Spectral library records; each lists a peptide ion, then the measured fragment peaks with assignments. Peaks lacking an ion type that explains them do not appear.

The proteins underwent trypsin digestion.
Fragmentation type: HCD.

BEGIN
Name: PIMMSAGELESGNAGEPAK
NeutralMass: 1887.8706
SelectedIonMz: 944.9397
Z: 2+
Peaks
1678.762   15 "y17"
1547.709   17 "y16"
1416.667   34 "y15"
1329.635   22 "y14"
1258.595   36 "y13"
1201.577   9 "y12"
1072.532   21 "y11"
959.445   21 "y10"
830.402   26 "y9"
817.360   7 "b8"
743.370   13 "y8"
686.344   6 "y7"
631.295   4 "b6"
613.284   6 "b6-H2O"
572.307   11 "y6"
560.259   6 "b5"
542.250   4 "b5-H2O"
501.267   13 "y5"
473.227   11 "b4"
445.234   6 "a4"
426.241   4 "y4-H2O"
350.121   7 "MMS internal"
342.186   60 "b3"
315.204   57 "y3"
263.088   6 "MM internal"
235.093   4 "MM-CO internal"
218.151   7 "y2"
211.145   100 "b2"
200.141   4 "y2-H2O"
183.150   93 "a2"
169.098   6 "PA internal"
147.113   14 "y1"
130.087   6 "y1-NH3"
129.103   11 "y1-H2O"
END
Match confidence: 0.99

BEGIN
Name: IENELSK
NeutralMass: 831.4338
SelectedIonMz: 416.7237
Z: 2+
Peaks
719.360   57 "y6"
701.355   11 "y6-H2O"
590.316   40 "y5"
476.273   7 "y4"
357.181   13 "b3"
347.232   13 "y3"
243.135   19 "b2"
234.146   35 "y2"
216.137   11 "y2-H2O"
215.140   46 "a2"
147.114   52 "y1"
130.087   42 "y1-NH3"
129.103   100 "y1-H2O"
END
Match confidence: 0.85
Next best: LENESLK (prob. 0.10)

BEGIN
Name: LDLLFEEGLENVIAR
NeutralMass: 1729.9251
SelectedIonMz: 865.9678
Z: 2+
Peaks
1389.729   18 "y12"
1276.658   100 "y11"
1129.587   76 "y10"
1111.580   6 "y10-H2O"
1000.544   54 "y9"
982.531   8 "y9-H2O"
871.503   77 "y8"
814.475   8 "y7"
701.395   20 "y6"
572.355   18 "y5"
489.272   10 "DLLF internal"
455.288   11 "b4"
427.294   8 "a4"
359.243   10 "y3"
342.204   95 "b3"
314.208   7 "a3"
277.120   18 "FE internal"
261.161   10 "LF internal"
249.124   6 "FE-CO internal"
246.157   16 "y2"
244.093   7 "EN internal"
233.165   13 "LF-CO internal"
229.120   52 "b2"
227.176   65 "LL internal"
201.124   14 "a2"
199.181   47 "LL-CO internal"
175.120   27 "y1"
120.081   51 "imm F"
END
Match confidence: 0.99

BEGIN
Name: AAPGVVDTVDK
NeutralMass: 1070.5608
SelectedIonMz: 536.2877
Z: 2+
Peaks
929.498   18 "y9"
832.444   89 "y8"
775.419   31 "y7"
676.354   46 "y6"
577.284   27 "y5"
468.248   12 "PGVVD internal"
465.253   97 "y9 2+"
462.257   29 "y4"
353.220   12 "PGVV internal"
254.151   32 "PGV internal"
240.136   34 "b3"
147.113   39 "y1"
143.082   14 "b2"
130.087   25 "y1-NH3"
129.103   100 "y1-H2O"
115.087   34 "a2"
END
Match confidence: 0.99